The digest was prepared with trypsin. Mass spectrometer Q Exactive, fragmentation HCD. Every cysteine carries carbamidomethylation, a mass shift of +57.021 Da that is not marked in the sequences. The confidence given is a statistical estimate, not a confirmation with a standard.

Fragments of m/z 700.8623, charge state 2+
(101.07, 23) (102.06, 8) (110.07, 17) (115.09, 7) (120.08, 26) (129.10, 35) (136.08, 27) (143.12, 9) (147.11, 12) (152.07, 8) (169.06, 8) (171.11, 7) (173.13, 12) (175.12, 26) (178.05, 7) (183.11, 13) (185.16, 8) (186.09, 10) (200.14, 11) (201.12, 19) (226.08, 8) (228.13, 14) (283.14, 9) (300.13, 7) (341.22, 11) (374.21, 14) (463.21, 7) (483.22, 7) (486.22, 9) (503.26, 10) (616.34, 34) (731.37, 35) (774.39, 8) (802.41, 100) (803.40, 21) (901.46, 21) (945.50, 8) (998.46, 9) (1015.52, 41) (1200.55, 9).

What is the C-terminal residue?
Arginine, i.e. R.

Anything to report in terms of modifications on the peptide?
Negative.

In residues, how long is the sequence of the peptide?
A total of 14 residues.

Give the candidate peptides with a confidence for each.
LSGQNVADLEAGAR (high)

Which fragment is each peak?
175.12 -> y(1), 374.21 -> y(4), 503.26 -> y(5), 616.34 -> y(6), 731.37 -> y(7), 802.41 -> y(8), 901.46 -> y(9), 1015.52 -> y(10), 201.12 -> b(2), 486.22 -> y(5)-NH3, 183.11 -> b(2)-H2O, 483.22 -> b(5)-NH3, 173.13 -> a(2), 143.12 -> int. VA-CO, 171.11 -> int. VA, 186.09 -> int. GQ, 300.13 -> int. GQN, 101.07 -> Imm-Q, 102.06 -> Imm-E

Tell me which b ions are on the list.
b2.

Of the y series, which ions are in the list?
y1, y4, y5, y6, y7, y8, y9 and y10.

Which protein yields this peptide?
Cysteine--tRNA ligase (cysS, E6MDH2, Pseudoramibacter alactolyticus), residues 153 to 166.